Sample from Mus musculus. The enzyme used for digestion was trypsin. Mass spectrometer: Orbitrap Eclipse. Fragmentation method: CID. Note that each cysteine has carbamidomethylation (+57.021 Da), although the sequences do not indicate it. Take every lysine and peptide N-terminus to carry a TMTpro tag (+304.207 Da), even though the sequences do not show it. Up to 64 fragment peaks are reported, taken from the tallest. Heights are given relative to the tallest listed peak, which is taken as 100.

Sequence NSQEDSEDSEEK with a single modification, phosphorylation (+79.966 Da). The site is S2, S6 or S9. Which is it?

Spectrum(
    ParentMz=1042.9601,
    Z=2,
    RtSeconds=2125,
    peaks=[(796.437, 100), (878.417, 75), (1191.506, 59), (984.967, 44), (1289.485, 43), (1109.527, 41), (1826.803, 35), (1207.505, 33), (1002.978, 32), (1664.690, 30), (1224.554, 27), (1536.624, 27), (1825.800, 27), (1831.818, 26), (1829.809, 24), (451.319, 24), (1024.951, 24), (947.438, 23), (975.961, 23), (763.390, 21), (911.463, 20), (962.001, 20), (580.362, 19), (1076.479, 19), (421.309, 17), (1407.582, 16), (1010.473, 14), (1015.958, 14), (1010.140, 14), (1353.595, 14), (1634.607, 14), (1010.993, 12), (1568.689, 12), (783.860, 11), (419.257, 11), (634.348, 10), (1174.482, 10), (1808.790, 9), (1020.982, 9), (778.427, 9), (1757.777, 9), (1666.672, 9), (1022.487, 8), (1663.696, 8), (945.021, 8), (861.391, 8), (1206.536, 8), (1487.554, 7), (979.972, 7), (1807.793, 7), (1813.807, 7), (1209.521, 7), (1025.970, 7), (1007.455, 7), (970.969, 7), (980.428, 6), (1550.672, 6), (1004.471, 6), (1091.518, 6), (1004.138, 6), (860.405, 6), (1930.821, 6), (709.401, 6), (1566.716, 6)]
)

The position is S6, as in NSQEDS[Phospho]EDSEEK. Judged by y4+ at 796.437, y5+ at 911.463 and b8+ at 1289.485, the fit is to S6 and not to S9. The signal assigned to b4+ at 763.390, b5+ at 878.417 and y7+ at 1207.505 is compatible with S6 and not with S2.

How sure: high, 99%
Identified fragments: b1+ 419.257, y1+ 451.319, y2+ 580.362, b3+ 634.348, y3+ 709.401, b4+ 763.390, y4-H2O+ 778.427, y4+ 796.437, b5-H2O+ 860.405, b5-NH3+ 861.391, b5+ 878.417, y5+ 911.463, b6-H3PO4+ 947.438, y6-H2O+ 1022.487, b7-H3PO4+ 1076.479, y7-H3PO4+ 1109.527, b8-H3PO4+ 1191.506, y7+ 1207.505, y8-H3PO4+ 1224.554, b8+ 1289.485, y9-H3PO4+ 1353.595, b10-H3PO4+ 1407.582, b10-H2O+ 1487.554, b11-H3PO4+ 1536.624, y11-H3PO4+ 1568.689, b11+ 1634.607, y11+ 1666.672